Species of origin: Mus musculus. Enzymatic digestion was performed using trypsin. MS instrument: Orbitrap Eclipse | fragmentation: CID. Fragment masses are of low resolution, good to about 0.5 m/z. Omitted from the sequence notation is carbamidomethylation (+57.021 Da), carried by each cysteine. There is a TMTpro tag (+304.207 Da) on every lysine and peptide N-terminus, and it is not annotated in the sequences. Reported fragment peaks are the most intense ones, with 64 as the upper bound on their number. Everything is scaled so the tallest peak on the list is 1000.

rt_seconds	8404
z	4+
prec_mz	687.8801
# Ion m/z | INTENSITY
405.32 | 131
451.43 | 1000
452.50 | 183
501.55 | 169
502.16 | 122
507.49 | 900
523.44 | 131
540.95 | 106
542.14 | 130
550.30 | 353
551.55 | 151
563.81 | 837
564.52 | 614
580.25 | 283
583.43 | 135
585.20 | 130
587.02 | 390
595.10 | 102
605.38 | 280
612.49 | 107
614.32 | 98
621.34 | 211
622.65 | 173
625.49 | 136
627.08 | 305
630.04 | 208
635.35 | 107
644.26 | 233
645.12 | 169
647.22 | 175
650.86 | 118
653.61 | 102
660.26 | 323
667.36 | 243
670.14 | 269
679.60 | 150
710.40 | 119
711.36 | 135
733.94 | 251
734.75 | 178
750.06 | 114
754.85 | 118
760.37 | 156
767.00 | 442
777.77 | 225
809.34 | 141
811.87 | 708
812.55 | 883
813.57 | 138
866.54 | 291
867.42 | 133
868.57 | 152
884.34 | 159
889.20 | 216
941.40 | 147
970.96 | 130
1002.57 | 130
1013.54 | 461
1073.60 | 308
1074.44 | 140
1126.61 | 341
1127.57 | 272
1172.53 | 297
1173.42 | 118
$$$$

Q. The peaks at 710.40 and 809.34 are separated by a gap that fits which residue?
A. gap=98.94; residue=valine (V); residue mass=99.07

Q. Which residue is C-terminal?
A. Lysine, written K.

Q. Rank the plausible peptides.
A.
* EEFVGFLPYEADAEILAVK 0.99

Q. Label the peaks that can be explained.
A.
- y1, 451.43
- y2, 550.30
- y3, 621.34
- y12++, 811.87
- y13++, 868.57
- b3, 710.40
- b4, 809.34
- b5, 866.54
- b6, 1013.54
- b7, 1126.61
- y1 iso1, 452.50
- b5 iso1, 867.42
- b7 iso1, 1127.57

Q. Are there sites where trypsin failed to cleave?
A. It has none.

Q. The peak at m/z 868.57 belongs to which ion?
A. At m/z 868.57: y13++, corresponding to the last 13 residues (LPYEADAEILAVK), charge 2+.

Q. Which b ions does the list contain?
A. b3, b4, b5, b6 and b7.

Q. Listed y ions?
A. y1, y2, y3, y12 and y13.